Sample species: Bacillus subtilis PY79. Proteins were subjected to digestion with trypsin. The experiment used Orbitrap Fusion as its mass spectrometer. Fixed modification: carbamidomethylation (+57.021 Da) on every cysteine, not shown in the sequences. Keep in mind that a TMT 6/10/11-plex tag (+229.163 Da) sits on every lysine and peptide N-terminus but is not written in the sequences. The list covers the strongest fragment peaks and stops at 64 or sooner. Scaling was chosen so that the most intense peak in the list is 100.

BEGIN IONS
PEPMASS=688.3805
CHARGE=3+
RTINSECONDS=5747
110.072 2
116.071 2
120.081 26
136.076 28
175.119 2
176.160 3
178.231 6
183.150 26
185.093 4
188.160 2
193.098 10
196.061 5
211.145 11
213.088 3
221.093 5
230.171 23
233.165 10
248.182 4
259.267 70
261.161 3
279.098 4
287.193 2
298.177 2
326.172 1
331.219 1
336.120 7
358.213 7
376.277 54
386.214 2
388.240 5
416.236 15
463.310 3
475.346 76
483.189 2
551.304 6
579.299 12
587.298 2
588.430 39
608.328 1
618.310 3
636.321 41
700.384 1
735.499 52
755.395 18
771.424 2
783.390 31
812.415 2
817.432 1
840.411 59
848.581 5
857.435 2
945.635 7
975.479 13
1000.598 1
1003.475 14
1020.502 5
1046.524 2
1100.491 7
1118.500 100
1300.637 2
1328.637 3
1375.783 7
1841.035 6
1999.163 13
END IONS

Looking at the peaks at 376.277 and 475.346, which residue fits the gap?
gap=99.069; residue=valine (V); residue mass=99.068

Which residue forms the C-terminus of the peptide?
Lysine, i.e. K.

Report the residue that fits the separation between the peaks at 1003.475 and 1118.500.
The gap comes to 115.025. The residue that fits is aspartate (D), residue mass 115.027.

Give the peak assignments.
376.277 is y1, 475.346 is y2, 588.430 is y3, 735.499 is y4, 848.581 is y5, 945.635 is y6, 287.193 is b1, 416.236 is b2, 579.299 is b3, 636.321 is b4, 783.390 is b5, 840.411 is b6, 1003.475 is b7, 1118.500 is b8, 1328.637 is b10, 618.310 is b4-18, 1100.491 is b8-18, 388.240 is a2, 551.304 is a3, 608.328 is a4, 755.395 is a5, 812.415 is a6, 975.479 is a7, 1300.637 is a10, 183.150 is PI-28 internal, 185.093 is DP-28 internal, 193.098 is YG-28 internal, 211.145 is PI internal, 213.088 is DP internal, 221.093 is YG internal, 233.165 is IF-28 internal, 261.161 is IF internal, 279.098 is YD internal, 326.172 is DPI internal, 336.120 is GYD internal, 358.213 is PIF internal, 483.189 is FGYD internal, 120.081 is imm F, 136.076 is imm Y, 230.171 is intact tag

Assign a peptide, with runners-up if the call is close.
GEYGFGYDPIFIVK
Assignment confidence: 99%

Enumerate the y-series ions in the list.
y1, y2, y3, y4, y5 and y6.

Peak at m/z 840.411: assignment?
m/z 840.411, ion b6, the first 6 residues (GEYGFG), charge 1+.

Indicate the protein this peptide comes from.
dITP/XTP pyrophosphatase (ysnA, P94558), residues 152 to 165.

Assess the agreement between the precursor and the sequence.
The expected m/z is 688.3800, making the error +0.8 ppm.